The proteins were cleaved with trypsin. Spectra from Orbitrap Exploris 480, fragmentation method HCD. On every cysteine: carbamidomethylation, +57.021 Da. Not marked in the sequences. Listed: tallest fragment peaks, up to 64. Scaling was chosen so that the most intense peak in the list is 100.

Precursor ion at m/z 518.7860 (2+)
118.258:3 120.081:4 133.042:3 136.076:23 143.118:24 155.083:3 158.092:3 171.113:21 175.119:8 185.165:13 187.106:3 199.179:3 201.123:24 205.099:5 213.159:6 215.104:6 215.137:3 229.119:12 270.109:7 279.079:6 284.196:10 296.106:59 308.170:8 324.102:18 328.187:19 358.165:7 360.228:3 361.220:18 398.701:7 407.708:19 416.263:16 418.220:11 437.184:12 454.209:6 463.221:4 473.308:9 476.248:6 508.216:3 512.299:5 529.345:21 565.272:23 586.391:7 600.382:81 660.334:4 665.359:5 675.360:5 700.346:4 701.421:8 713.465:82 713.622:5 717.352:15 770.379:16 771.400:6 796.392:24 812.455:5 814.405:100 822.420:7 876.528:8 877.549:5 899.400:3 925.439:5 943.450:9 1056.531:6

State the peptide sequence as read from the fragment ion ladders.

Precursor neutral mass is 1035.557 Da (m/z 518.7860, charge state 2+).

Start at 19.018 (water plus a proton) and follow the y series from the C-terminus:
y1 175.119: +156.101 = R
y(n) 416.263: +241.144 = tentatively L/I + Q, order unknown
y(n) 529.345: +113.082 = L/I
y(n) 600.382: +71.037 = A
y(n) 713.465: +113.083 = L/I
y(n) 876.528: +163.063 = Y
Gap from the last y ion to MH+: 160.04 = C(+57.02)

b fragments, read from the N-terminus, starting with one proton (1.007):
b2 324.102: +323.095 = tentatively C(+57.02) + Y, order unknown
b3 437.184: +113.082 = L/I
b4 508.216: +71.032 = A

Partial sequence: CYLAL<241.144>R. I and L are not distinguished.

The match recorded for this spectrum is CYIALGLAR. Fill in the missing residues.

241.144: GLA, 241.143 by calculation
Total: 1035.554 Da calculated, 1035.557 Da from the precursor.

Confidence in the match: secure
Peak labels: y1 at 175.119; y4 at 416.263; y5 at 529.345; y6 at 600.382; y7 at 713.465; y8 at 876.528; b2 at 324.102; b3 at 437.184; b4 at 508.216; y1-NH3 at 158.092; a1 at 133.042; a2 at 296.106; internal-LGL at 284.196; imm. Y at 136.076